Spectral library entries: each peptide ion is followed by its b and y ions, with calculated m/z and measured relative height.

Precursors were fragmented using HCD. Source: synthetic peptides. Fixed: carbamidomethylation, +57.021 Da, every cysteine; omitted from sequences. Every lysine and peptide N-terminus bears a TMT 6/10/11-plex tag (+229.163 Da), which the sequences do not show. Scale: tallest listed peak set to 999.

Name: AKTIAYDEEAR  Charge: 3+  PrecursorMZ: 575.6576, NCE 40
m/z 175.119; abundance 460; annotation y1
m/z 246.156; abundance 919; annotation y2
m/z 301.207; abundance 150; annotation b1
m/z 329.736; abundance 90; annotation b2(2+)
m/z 375.199; abundance 190; annotation y3
m/z 380.260; abundance 320; annotation b3(2+)
m/z 436.802; abundance 350; annotation b4(2+)
m/z 472.321; abundance 400; annotation b5(2+)
m/z 504.241; abundance 579; annotation y4
m/z 553.852; abundance 130; annotation b6(2+)
m/z 611.366; abundance 999; annotation b7(2+)
m/z 619.268; abundance 80; annotation y5
m/z 675.887; abundance 410; annotation b8(2+)
m/z 712.883; abundance 110; annotation y10(2+)
m/z 740.408; abundance 250; annotation b9(2+)
m/z 775.927; abundance 100; annotation b10(2+)
m/z 782.332; abundance 130; annotation y6
m/z 853.369; abundance 240; annotation y7
m/z 966.453; abundance 90; annotation y8

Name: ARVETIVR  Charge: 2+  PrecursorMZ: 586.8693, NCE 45
m/z 175.119; abundance 999; annotation y1
m/z 301.207; abundance 150; annotation b1
m/z 343.213; abundance 140; annotation b4(2+)
m/z 393.737; abundance 90; annotation b5(2+)
m/z 450.279; abundance 50; annotation b6(2+)
m/z 457.308; abundance 50; annotation b2
m/z 488.319; abundance 70; annotation y4
m/z 685.419; abundance 90; annotation b4
m/z 716.430; abundance 90; annotation y6
m/z 786.467; abundance 90; annotation b5
m/z 899.551; abundance 60; annotation b6

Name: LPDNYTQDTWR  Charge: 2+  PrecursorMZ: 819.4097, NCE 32
m/z 175.119; abundance 230; annotation y1
m/z 343.254; abundance 839; annotation b1
m/z 361.198; abundance 60; annotation y2
m/z 440.307; abundance 20; annotation b2
m/z 462.246; abundance 539; annotation y3
m/z 555.334; abundance 290; annotation b3
m/z 577.273; abundance 40; annotation y4
m/z 648.286; abundance 20; annotation y10(2+)
m/z 669.377; abundance 70; annotation b4
m/z 705.331; abundance 50; annotation y5
m/z 806.379; abundance 70; annotation y6
m/z 832.440; abundance 80; annotation b5
m/z 933.488; abundance 60; annotation b6
m/z 969.442; abundance 60; annotation y7
m/z 1083.485; abundance 470; annotation y8
m/z 1176.573; abundance 210; annotation b8
m/z 1198.512; abundance 70; annotation y9
m/z 1295.565; abundance 999; annotation y10

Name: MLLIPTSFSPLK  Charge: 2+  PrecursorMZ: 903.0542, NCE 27
m/z 361.211; abundance 100; annotation b1
m/z 376.276; abundance 50; annotation y1
m/z 474.295; abundance 130; annotation b2
m/z 553.326; abundance 20; annotation y8(2+)
m/z 586.413; abundance 130; annotation y3
m/z 587.379; abundance 380; annotation b3
m/z 609.868; abundance 10; annotation y9(2+)
m/z 673.445; abundance 70; annotation y4
m/z 700.463; abundance 999; annotation b4
m/z 820.513; abundance 40; annotation y5
m/z 898.563; abundance 10; annotation b6
m/z 907.545; abundance 40; annotation y6
m/z 985.595; abundance 20; annotation b7
m/z 1008.593; abundance 20; annotation y7
m/z 1105.646; abundance 839; annotation y8
m/z 1132.664; abundance 30; annotation b8
m/z 1218.729; abundance 100; annotation y9
m/z 1331.814; abundance 50; annotation y10
m/z 1429.833; abundance 20; annotation b11
m/z 1444.898; abundance 30; annotation y11

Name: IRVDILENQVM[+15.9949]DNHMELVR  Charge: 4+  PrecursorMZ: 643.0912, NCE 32
m/z 175.119; abundance 350; annotation y1
m/z 250.181; abundance 30; annotation b2(2+)
m/z 274.187; abundance 40; annotation y2
m/z 343.254; abundance 120; annotation b1
m/z 357.229; abundance 779; annotation b4(2+)
m/z 387.271; abundance 100; annotation y3
m/z 392.710; abundance 250; annotation y6(2+)
m/z 413.771; abundance 70; annotation b5(2+)
m/z 449.732; abundance 290; annotation y7(2+)
m/z 470.313; abundance 190; annotation b6(2+)
m/z 507.245; abundance 70; annotation y8(2+)
m/z 516.314; abundance 310; annotation y4
m/z 534.834; abundance 300; annotation b7(2+)
m/z 580.763; abundance 110; annotation y9(2+)
m/z 591.856; abundance 360; annotation b8(2+)
m/z 641.670; abundance 190; annotation b14(3+)
m/z 647.354; abundance 649; annotation y5
m/z 655.885; abundance 999; annotation b9(2+)
m/z 685.350; abundance 50; annotation b15(3+)
m/z 705.419; abundance 360; annotation b10(2+)
m/z 728.364; abundance 190; annotation b16(3+)
m/z 766.059; abundance 120; annotation b17(3+)
m/z 778.937; abundance 80; annotation b11(2+)
m/z 784.413; abundance 220; annotation y6
m/z 815.869; abundance 60; annotation y13(2+)
m/z 826.535; abundance 50; annotation b5
m/z 836.451; abundance 200; annotation b12(2+)
m/z 893.472; abundance 160; annotation b13(2+)
m/z 898.456; abundance 110; annotation y7
m/z 928.953; abundance 80; annotation y15(2+)
m/z 1013.483; abundance 180; annotation y8
m/z 1068.661; abundance 40; annotation b7
m/z 1160.519; abundance 120; annotation y9
m/z 1182.704; abundance 40; annotation b8

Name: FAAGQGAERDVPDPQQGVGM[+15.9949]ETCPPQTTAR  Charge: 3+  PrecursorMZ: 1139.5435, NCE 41
m/z 175.119; abundance 110; annotation y1
m/z 246.156; abundance 30; annotation y2
m/z 347.204; abundance 40; annotation y3
m/z 377.239; abundance 190; annotation b1
m/z 448.276; abundance 170; annotation b2
m/z 519.313; abundance 110; annotation b3
m/z 559.301; abundance 60; annotation b9(2+)
m/z 576.334; abundance 70; annotation b4
m/z 616.815; abundance 330; annotation b10(2+)
m/z 666.349; abundance 70; annotation b11(2+)
m/z 673.363; abundance 60; annotation y6
m/z 704.393; abundance 90; annotation b5
m/z 761.414; abundance 110; annotation b6
m/z 770.416; abundance 350; annotation y7
m/z 772.389; abundance 999; annotation b13(2+)
m/z 832.451; abundance 120; annotation b7
m/z 884.944; abundance 60; annotation b15(2+)
m/z 930.446; abundance 180; annotation y8
m/z 961.494; abundance 70; annotation b8
m/z 977.484; abundance 70; annotation b17(2+)
m/z 1027.019; abundance 60; annotation b18(2+)
m/z 1031.494; abundance 170; annotation y9
m/z 1055.529; abundance 50; annotation b19(2+)
m/z 1160.536; abundance 90; annotation y10
m/z 1232.622; abundance 90; annotation b10
m/z 1331.691; abundance 40; annotation b11
m/z 1543.770; abundance 140; annotation b13

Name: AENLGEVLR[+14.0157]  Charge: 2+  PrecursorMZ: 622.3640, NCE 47
m/z 189.135; abundance 999; annotation y1
m/z 301.207; abundance 270; annotation b1
m/z 302.219; abundance 80; annotation y2
m/z 401.287; abundance 140; annotation y3
m/z 430.250; abundance 320; annotation b2
m/z 472.264; abundance 30; annotation y8(2+)
m/z 530.330; abundance 20; annotation y4
m/z 544.293; abundance 589; annotation b3
m/z 587.351; abundance 70; annotation y5
m/z 657.377; abundance 170; annotation b4
m/z 700.435; abundance 40; annotation y6
m/z 714.398; abundance 390; annotation b5
m/z 814.478; abundance 70; annotation y7
m/z 843.441; abundance 460; annotation b6
m/z 942.509; abundance 40; annotation b7
m/z 943.521; abundance 40; annotation y8

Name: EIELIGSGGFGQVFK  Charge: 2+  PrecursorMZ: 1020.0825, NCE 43
m/z 359.213; abundance 729; annotation b1
m/z 376.276; abundance 270; annotation y1
m/z 472.297; abundance 320; annotation b2
m/z 523.344; abundance 280; annotation y2
m/z 601.339; abundance 999; annotation b3
m/z 622.413; abundance 100; annotation y3
m/z 714.424; abundance 400; annotation b4
m/z 750.471; abundance 20; annotation y4
m/z 807.493; abundance 50; annotation y5
m/z 827.508; abundance 120; annotation b5
m/z 884.529; abundance 60; annotation b6
m/z 954.561; abundance 20; annotation y6
m/z 971.561; abundance 30; annotation b7
m/z 1028.583; abundance 20; annotation b8
m/z 1068.604; abundance 30; annotation y8
m/z 1085.604; abundance 40; annotation b9
m/z 1155.636; abundance 20; annotation y9
m/z 1212.657; abundance 50; annotation y10
m/z 1232.672; abundance 10; annotation b10
m/z 1325.741; abundance 10; annotation y11
m/z 1417.752; abundance 10; annotation b12

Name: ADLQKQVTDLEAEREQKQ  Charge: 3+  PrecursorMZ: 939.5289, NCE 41
m/z 147.076; abundance 80; annotation y1
m/z 301.207; abundance 230; annotation b1
m/z 416.234; abundance 999; annotation b2
m/z 459.272; abundance 130; annotation y5(2+)
m/z 504.334; abundance 190; annotation y2
m/z 507.821; abundance 100; annotation b5(2+)
m/z 529.318; abundance 240; annotation b3
m/z 559.312; abundance 140; annotation y7(2+)
m/z 571.850; abundance 160; annotation b6(2+)
m/z 621.385; abundance 80; annotation b7(2+)
m/z 632.393; abundance 130; annotation y3
m/z 657.377; abundance 240; annotation b4
m/z 680.375; abundance 330; annotation y9(2+)
m/z 729.422; abundance 310; annotation b9(2+)
m/z 737.889; abundance 30; annotation y10(2+)
m/z 761.435; abundance 140; annotation y4
m/z 785.964; abundance 30; annotation b10(2+)
m/z 788.412; abundance 40; annotation y11(2+)
m/z 850.485; abundance 60; annotation b11(2+)
m/z 917.537; abundance 80; annotation y5
m/z 1014.635; abundance 70; annotation b5
m/z 1117.616; abundance 120; annotation y7
m/z 1142.693; abundance 90; annotation b6
m/z 1201.176; abundance 40; annotation y16(2+)
m/z 1241.762; abundance 40; annotation b7
m/z 1246.659; abundance 50; annotation y8
m/z 1359.743; abundance 220; annotation y9
m/z 1457.836; abundance 120; annotation b9
m/z 1474.770; abundance 40; annotation y10
m/z 1575.818; abundance 60; annotation y11

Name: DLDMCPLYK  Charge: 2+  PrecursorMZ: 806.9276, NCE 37
m/z 345.197; abundance 500; annotation b1
m/z 376.276; abundance 340; annotation y1
m/z 458.281; abundance 150; annotation b2
m/z 539.339; abundance 320; annotation y2
m/z 573.308; abundance 999; annotation b3
m/z 652.423; abundance 60; annotation y3
m/z 704.349; abundance 270; annotation b4
m/z 749.476; abundance 490; annotation y4
m/z 864.379; abundance 370; annotation b5
m/z 909.507; abundance 100; annotation y5
m/z 961.432; abundance 70; annotation b6
m/z 1040.547; abundance 110; annotation y6
m/z 1074.516; abundance 90; annotation b7
m/z 1155.574; abundance 50; annotation y7
m/z 1268.658; abundance 40; annotation y8

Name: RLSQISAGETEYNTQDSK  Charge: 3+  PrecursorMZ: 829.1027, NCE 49
m/z 193.639; abundance 100; annotation b1(2+)
m/z 293.697; abundance 110; annotation b3(2+)
m/z 357.727; abundance 330; annotation b4(2+)
m/z 376.276; abundance 669; annotation y1
m/z 386.271; abundance 330; annotation b1
m/z 414.269; abundance 140; annotation b5(2+)
m/z 457.785; abundance 420; annotation b6(2+)
m/z 463.308; abundance 999; annotation y2
m/z 493.303; abundance 150; annotation b7(2+)
m/z 499.355; abundance 40; annotation b2
m/z 521.814; abundance 230; annotation b8(2+)
m/z 578.335; abundance 350; annotation y3
m/z 586.387; abundance 370; annotation b3
m/z 706.393; abundance 130; annotation y4
m/z 714.446; abundance 330; annotation b4
m/z 827.530; abundance 70; annotation b5
m/z 914.562; abundance 120; annotation b6
m/z 1042.621; abundance 120; annotation b8
m/z 1171.663; abundance 90; annotation b9

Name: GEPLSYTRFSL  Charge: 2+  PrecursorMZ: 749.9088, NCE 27
m/z 219.134; abundance 70; annotation y2
m/z 287.192; abundance 70; annotation b1
m/z 366.202; abundance 40; annotation y3
m/z 416.234; abundance 999; annotation b2
m/z 513.287; abundance 20; annotation b3
m/z 522.303; abundance 30; annotation y4
m/z 567.311; abundance 420; annotation b8(2+)
m/z 623.351; abundance 40; annotation y5
m/z 626.371; abundance 140; annotation b4
m/z 640.845; abundance 140; annotation b9(2+)
m/z 684.361; abundance 350; annotation b10(2+)
m/z 713.403; abundance 100; annotation b5
m/z 786.414; abundance 40; annotation y6
m/z 873.446; abundance 50; annotation y7
m/z 876.466; abundance 80; annotation b6
m/z 977.514; abundance 30; annotation b7
m/z 1083.583; abundance 420; annotation y9